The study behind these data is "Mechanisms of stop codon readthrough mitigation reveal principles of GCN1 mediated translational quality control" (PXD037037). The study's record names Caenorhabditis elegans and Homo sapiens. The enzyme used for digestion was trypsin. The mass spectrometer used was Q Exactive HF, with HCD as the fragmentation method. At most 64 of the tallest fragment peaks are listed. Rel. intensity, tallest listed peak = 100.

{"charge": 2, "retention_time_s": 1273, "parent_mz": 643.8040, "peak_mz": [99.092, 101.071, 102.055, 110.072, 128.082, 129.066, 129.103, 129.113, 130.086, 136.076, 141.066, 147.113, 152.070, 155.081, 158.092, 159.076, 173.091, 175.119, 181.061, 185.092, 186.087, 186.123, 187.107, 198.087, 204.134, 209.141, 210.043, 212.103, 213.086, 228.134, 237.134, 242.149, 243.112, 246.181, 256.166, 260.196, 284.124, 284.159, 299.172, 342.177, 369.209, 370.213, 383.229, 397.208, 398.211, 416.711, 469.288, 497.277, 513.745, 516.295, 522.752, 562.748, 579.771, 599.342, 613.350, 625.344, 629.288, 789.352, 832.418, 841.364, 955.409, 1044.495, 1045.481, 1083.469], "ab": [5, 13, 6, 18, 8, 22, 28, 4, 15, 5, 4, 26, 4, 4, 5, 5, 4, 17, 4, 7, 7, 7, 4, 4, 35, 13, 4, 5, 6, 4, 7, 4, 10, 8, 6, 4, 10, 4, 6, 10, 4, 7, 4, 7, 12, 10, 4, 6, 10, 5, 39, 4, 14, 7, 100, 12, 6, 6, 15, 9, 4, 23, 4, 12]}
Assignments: 522.752 y9++; 204.134 y2; 129.103 y1-H2O; 147.113 y1; 1044.495 y9; 129.066 b2; 130.086 y1-NH3; 832.418 y7; 579.771 y10++; 101.071 a2; 1083.469 b10; 416.711 y7++; 243.112 b3; 513.745 y9-H2O++; 186.123 y2-H2O; 102.055 E immonium; 129.113 R immonium; 187.107 y2-NH3
Likeliest peptide: GANPDLRDEDGK (prob. 0.90)
Mods: none | Monoisotopic mass: 1285.5899 Da | Precursor mass error: +2.8 ppm | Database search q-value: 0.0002 | Precursor neutral mass: 1285.593 Da